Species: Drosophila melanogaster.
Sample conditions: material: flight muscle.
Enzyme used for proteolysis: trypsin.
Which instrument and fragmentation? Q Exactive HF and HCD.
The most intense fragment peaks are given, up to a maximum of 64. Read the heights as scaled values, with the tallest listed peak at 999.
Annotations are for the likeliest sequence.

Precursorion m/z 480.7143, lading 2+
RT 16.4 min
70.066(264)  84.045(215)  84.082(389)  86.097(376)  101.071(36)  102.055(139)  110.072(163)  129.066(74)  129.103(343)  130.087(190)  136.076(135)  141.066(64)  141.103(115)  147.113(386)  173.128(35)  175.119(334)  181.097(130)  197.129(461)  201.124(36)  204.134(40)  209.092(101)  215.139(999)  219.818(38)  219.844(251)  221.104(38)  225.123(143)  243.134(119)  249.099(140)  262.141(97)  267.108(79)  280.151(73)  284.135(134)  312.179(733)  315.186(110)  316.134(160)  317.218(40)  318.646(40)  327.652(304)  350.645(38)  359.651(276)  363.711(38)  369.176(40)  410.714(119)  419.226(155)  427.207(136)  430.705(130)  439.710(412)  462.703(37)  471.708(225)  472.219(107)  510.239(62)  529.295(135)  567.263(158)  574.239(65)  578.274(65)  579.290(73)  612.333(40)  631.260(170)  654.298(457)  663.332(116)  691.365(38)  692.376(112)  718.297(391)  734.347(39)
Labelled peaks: y1+ 175.12, y2+ 312.18, y3+ 427.21, y4+ 574.24, y5+ 631.26, y5++ 316.13, y6+ 718.30, y6++ 359.65, b2+ 243.13, y4-CH4SO+ 510.24, y5-CH4SO+ 567.26, y5-CH4SO++ 284.14, y6-CH4SO+ 654.30, y6-CH4SO++ 327.65, y6-H2O++ 350.65, b2-H2O+ 225.12, b4-H2O+ 369.18, a1+ 102.06, a2+ 215.14, p-H2O++ 471.71, int LS-CO 173.13, int LS 201.12, immonium E-H2O 84.05, immonium L/I 86.10, immonium H 110.07
Best match: ELSGM[+15.9949]DHR (very strong, 99%)
Mods: oxidation on M5
Formula: C37H61N13O15S
Theoretical neutral mass: 959.4131 Da
Bond coverage: 6 of 7
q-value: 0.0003
From protein: Titin (sls, Q9I7U4)
Taxon: Drosophila melanogaster
Neutral mass: 959.414 Da